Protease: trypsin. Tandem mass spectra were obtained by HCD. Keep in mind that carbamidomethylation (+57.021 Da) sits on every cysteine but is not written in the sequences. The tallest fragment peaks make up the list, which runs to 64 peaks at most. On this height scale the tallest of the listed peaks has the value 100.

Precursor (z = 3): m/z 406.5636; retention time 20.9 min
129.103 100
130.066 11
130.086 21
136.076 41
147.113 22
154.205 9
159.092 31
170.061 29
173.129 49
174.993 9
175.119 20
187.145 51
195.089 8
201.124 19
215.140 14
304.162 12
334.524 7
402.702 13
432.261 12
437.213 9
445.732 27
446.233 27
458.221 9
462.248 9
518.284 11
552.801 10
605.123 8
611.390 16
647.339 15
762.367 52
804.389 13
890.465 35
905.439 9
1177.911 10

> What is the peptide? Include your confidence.
LTIKDEEITR (confidence 0.99)

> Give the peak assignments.
175.119 is y1, 647.339 is y5, 762.367 is y6, 890.465 is y7, 445.732 is y7^2+, 552.801 is y9^2+, 215.140 is b2, 187.145 is a2, 446.233 is y7^2+ M+1

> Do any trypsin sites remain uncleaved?
Missed sites: 1, after K4.

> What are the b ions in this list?
b2.

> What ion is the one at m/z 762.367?
The identity of the m/z 762.367 peak is y6: the last 6 residues (DEEITR), charge 1+.